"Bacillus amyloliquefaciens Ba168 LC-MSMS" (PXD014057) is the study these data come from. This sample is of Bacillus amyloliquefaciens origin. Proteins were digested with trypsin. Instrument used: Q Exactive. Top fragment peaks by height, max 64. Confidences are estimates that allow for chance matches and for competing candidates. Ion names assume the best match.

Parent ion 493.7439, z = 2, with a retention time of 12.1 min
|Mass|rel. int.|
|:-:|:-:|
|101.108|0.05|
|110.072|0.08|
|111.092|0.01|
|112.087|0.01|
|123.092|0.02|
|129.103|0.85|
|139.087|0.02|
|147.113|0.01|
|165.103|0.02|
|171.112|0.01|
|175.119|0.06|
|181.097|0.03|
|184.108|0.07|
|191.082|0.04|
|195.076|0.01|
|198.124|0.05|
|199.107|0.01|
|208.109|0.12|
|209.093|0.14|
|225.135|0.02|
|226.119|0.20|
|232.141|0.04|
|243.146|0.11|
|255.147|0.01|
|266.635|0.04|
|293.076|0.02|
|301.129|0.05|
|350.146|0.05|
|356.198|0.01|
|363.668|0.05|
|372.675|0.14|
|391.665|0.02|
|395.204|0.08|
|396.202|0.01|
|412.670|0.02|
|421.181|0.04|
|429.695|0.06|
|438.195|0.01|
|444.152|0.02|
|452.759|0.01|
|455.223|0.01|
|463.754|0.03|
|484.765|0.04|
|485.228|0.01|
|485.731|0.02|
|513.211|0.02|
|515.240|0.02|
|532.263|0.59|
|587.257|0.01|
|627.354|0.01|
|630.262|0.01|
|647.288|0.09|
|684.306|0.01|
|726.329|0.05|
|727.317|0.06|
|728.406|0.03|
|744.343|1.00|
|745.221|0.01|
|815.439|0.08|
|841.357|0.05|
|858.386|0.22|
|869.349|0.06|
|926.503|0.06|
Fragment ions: 175.12: y1 +R; 232.14: y2 +G; 395.20: y3 +Y; 532.26: y4 +H; 266.64: y4^2; 647.29: y5 +D; 744.34: y6 +P; 372.68: y6^2; 858.39: y7 +N; 429.70: y7^2; 243.15: b2 +KN; 455.22: b4 +PD; 515.24: y4-17; 630.26: y5-17; 726.33: y6-18; 727.32: y6-17; 363.67: y6-18^2; 841.36: y7-17; 421.18: y7-17^2; 225.14: b2-18; 226.12: b2-17; 438.20: b4-17; 101.11: a1; 485.23: prec-17^2; 301.13: internal HY; 350.15: internal PDH; 513.21: internal PDHY; 110.07: H immonium; 112.09: R-17 immonium
Candidate: KNPDHYGR (confidence 0.99)
Mods: none
Calculated monoisotopic mass: 985.4730 Da
Precursor mass error: +0.3 ppm
Share of listed intensity explained: 63%
Stretches of unproven order: none